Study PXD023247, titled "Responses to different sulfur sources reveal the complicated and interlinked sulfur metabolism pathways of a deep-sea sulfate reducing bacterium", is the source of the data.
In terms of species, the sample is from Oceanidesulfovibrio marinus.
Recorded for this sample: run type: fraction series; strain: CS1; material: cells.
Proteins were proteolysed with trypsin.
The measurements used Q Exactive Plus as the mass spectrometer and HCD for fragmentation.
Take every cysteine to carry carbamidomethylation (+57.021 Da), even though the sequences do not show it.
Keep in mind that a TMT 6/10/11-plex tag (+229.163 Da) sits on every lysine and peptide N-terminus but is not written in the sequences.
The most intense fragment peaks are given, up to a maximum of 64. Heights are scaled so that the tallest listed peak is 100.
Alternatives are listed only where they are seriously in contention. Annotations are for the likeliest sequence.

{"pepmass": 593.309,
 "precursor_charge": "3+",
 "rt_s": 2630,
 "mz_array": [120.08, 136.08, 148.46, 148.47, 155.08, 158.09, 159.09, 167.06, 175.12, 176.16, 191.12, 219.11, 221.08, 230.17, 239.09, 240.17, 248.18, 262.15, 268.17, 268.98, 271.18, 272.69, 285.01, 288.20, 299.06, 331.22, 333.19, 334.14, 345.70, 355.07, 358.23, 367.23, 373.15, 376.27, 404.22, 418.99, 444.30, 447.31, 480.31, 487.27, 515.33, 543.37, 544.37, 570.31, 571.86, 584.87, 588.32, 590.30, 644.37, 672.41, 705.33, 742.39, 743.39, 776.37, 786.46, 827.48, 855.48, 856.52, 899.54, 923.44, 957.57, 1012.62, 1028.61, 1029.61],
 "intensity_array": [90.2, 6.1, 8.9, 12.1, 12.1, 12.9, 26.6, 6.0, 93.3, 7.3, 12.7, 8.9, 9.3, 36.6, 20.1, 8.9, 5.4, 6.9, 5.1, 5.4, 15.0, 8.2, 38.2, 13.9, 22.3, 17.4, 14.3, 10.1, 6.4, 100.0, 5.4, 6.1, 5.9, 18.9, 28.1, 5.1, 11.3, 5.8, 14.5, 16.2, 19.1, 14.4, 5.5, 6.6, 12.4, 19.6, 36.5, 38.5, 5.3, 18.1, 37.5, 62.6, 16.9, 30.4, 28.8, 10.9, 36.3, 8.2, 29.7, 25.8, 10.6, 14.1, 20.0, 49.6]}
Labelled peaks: 120.08 [F immonium], 155.08 [internal PG], 158.09 [y1-NH3], 159.09 [W immonium], 175.12 [y1], 191.12 [internal FA-CO], 219.11 [internal FA], 230.17 [tag ion], 262.15 [y2], 268.17 [internal PGI], 333.19 [y3], 334.14 [internal FAD], 358.23 [b1], 373.15 [internal ADW], 404.22 [y4], 487.27 [b2], 570.31 [b3-H2O], 588.32 [b3], 590.30 [y5], 705.33 [y6], 742.39 [b5], 776.37 [y7], 827.48 [a6], 855.48 [b6], 923.44 [y8]
Leading candidate: QETPGIFADWAASR [0.99]
Modified residues: only the fixed ones
Matched intensity: 51%
Bonds covered: 12 of 13
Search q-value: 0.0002